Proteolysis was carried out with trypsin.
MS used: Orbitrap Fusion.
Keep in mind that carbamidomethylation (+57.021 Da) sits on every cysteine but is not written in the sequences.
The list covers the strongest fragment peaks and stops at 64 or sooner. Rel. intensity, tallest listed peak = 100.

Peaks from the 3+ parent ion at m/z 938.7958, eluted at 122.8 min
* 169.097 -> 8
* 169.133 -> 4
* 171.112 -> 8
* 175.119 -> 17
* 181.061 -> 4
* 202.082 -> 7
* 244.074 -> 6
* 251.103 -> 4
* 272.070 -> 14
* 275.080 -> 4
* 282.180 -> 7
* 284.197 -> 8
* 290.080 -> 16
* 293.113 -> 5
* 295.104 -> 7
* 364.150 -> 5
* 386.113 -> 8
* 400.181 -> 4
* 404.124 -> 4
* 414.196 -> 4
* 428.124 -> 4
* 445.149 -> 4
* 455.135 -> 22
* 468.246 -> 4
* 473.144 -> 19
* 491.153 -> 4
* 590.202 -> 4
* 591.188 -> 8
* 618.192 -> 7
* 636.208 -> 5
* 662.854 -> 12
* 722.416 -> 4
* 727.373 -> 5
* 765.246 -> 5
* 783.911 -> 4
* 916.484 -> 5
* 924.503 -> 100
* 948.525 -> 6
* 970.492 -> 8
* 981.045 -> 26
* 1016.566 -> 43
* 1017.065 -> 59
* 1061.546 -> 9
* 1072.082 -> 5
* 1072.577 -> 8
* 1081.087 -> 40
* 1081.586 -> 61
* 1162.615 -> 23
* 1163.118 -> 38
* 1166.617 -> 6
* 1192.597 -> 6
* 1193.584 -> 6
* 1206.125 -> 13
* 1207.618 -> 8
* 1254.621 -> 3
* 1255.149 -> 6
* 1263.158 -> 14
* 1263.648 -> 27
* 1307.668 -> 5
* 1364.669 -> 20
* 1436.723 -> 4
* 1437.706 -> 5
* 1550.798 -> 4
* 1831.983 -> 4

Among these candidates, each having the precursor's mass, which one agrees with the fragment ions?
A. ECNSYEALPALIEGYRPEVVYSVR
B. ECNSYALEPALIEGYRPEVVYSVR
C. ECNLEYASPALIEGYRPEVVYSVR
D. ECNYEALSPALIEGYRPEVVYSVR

Which one? A, ECNSYEALPALIEGYRPEVVYSVR. Count the b and y ions that match: 16 for A, 14 for B, 11 for C and 11 for D.

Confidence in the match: 0.99
Matched peaks:
y16^2+	924.503
y19^2+ iso1	1081.586
y18^2+ iso1	1017.065
y18^2+	1016.566
y19^2+	1081.087
y20^2+ iso1	1163.118
y17^2+	981.045
y20^2+	1162.615
b4-18	473.144
y1	175.119
b2	290.080
b2-18	272.070
y22^2+	1263.158
y21^2+	1206.125
y11^2+	662.854
y19-17^2+	1072.577
b3-18	386.113
PA internal	169.097
NS internal	202.082
ALP internal	282.180
y8	948.525
YEA internal	364.150
y19-18^2+	1072.082
y12^2+	727.373
b5-18	636.208
y11-17	1307.668
b6-18	765.246
YE internal	293.113
b3	404.124
y12-17	1436.723
CN internal	275.080
y13^2+	783.911
SY internal	251.103
b4	491.153
y6	722.416